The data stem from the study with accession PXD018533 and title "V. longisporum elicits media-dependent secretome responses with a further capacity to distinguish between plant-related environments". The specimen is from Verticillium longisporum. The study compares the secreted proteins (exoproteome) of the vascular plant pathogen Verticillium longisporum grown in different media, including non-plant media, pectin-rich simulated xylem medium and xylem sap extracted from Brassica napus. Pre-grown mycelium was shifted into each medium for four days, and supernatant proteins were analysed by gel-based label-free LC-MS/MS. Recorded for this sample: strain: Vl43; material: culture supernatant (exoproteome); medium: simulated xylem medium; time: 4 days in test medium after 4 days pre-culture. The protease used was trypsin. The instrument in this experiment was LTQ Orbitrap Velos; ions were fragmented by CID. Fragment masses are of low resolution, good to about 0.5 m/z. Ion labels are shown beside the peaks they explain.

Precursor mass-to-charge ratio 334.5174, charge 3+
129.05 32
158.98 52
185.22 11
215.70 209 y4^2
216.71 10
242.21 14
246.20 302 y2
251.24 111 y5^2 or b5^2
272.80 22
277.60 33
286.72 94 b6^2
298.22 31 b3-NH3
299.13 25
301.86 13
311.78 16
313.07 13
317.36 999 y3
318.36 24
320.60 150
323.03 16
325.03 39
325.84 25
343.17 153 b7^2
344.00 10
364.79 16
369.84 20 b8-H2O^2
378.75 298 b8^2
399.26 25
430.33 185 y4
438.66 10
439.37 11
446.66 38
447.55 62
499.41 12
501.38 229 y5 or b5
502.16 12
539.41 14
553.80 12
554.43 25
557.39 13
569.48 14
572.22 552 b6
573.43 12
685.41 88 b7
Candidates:
1. KADGEALAAR - almost certain, 99%
Elemental formula: C41H72N14O15
Monoisotopic mass: 1000.5302 Da
Matched intensity: 81%
Neutral mass: 1000.530 Da
Order not fixed by the main ion series: K1-A6, A9-R10